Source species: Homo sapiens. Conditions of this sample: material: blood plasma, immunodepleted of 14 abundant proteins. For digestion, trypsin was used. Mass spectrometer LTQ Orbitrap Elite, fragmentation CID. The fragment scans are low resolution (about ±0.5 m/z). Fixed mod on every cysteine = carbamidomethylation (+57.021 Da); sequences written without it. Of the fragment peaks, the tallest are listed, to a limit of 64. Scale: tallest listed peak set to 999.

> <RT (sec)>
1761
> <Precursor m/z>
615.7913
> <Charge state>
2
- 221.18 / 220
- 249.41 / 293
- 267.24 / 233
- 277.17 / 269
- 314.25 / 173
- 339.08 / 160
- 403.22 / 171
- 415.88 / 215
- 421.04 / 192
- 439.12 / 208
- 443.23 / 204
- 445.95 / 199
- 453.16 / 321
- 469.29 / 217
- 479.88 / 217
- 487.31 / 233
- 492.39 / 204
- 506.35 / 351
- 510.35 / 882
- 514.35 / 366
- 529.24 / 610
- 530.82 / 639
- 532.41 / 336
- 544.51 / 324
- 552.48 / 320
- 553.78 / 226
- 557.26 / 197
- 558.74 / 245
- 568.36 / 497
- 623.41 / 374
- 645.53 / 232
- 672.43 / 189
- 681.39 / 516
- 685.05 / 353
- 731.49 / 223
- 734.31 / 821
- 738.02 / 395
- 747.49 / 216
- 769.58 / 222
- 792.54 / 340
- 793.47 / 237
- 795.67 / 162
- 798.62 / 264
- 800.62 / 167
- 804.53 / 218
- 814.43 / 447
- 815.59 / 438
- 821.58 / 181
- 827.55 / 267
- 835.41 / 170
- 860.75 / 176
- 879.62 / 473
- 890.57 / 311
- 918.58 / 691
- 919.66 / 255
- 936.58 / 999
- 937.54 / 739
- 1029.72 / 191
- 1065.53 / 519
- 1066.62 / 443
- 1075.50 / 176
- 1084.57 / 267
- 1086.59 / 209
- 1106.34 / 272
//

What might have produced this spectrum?
(fo)-HEGSFIQGAEK [0.90]

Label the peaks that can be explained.
532.41 [y5], 645.53 [y6 +I], 792.54 [y7 +F], 879.62 [y8 +S], 936.58 [y9 +G], 1065.53 [y10 +E], 439.12 [b4], 827.55 [b7 +FIQ], 1084.57 [b10 +GAE], 277.17 [b2-18], 568.36 [b5-18], 681.39 [b6-18], 267.24 [a2], 937.54 [y9 isotope], 1066.62 [y10 isotope]

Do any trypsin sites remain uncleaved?
Zero.

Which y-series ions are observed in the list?
y5, y6, y7, y8, y9 and y10.